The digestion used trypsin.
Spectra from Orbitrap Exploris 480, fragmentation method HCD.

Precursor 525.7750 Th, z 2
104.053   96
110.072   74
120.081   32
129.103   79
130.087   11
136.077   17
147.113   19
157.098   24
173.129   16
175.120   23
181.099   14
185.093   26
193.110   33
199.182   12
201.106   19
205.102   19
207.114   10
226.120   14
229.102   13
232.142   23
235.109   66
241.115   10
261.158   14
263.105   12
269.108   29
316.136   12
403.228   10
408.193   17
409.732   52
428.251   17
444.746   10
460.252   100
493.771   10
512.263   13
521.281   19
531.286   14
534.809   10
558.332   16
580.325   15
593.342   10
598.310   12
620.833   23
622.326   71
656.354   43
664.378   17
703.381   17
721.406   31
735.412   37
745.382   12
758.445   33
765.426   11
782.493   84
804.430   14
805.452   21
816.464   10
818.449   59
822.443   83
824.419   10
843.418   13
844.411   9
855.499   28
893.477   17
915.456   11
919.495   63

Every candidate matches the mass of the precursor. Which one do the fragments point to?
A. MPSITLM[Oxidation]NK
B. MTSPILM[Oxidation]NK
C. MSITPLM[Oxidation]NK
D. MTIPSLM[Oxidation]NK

Candidate A. Ion types: b and y; matched: 11 for A, 8 for B, 6 for C and 8 for D.

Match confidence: 99%
What each peak is: 460.25 (y(8)(2+)), 104.05 (immonium M), 822.44 (y(7)), 129.10 (y(1)-H2O), 622.33 (y(5)), 919.50 (y(8)), 735.41 (y(6)), 758.45 (y(7)-CH4SO), 855.50 (y(8)-CH4SO), 147.11 (y(1)), 201.11 (a(2)), 521.28 (y(4)), 408.19 (y(3)), 428.25 (y(8)-CH4SO(2+)), 558.33 (y(5)-CH4SO), 804.43 (y(7)-H2O), 261.16 (y(2)), 229.10 (b(2)), 316.14 (b(3)), 130.09 (y(1)-NH3), 493.77 (p-CH4SO(2+))